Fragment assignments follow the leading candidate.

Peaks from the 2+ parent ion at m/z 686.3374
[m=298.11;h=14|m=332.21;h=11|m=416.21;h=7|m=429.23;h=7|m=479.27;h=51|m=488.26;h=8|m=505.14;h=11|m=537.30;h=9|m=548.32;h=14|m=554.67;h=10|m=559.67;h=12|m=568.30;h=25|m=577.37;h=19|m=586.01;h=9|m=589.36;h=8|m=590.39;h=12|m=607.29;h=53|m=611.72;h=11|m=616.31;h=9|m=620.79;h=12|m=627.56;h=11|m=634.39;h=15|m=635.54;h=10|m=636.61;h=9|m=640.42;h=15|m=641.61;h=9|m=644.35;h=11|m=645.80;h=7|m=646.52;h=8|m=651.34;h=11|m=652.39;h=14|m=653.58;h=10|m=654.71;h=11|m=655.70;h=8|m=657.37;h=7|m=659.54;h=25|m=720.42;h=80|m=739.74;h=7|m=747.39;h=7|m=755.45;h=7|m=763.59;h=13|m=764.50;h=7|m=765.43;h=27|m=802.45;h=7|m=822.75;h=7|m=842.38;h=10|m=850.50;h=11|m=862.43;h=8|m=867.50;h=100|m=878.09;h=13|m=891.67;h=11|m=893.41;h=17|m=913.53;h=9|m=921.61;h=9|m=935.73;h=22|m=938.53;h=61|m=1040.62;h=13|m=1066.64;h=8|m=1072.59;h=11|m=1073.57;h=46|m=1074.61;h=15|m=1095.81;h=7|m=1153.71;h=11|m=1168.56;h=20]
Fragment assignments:
867.50 y7+
720.42 y6+
938.53 y8+
607.29 y5+
479.27 y4+
765.43 b7+
1168.56 b10+
577.37 y10++
893.41 b8+
652.39 b6+
1040.62 b9+
620.79 y11++
1153.71 y10+
850.50 y7-NH3+
505.14 b5+
332.21 y3+
1066.64 y9+
589.36 y5-H2O+
488.26 b5-NH3+
416.21 b4-H2O+
747.39 b7-H2O+
Top candidate: MSSQAFLQFQGK 0.99
Calculated mass: 1370.6653 Da; Precursor mass error: -3.7 ppm; Backbone bonds with an ion: 10 of 11; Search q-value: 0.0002; Order taken from the database: G11-K12

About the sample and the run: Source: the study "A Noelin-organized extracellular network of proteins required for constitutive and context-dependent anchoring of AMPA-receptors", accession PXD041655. The study's record names Mus musculus and Rattus norvegicus. The sample was digested using trypsin. The fragmentation method was CID. Fragment m/z values are accurate only to about 0.5.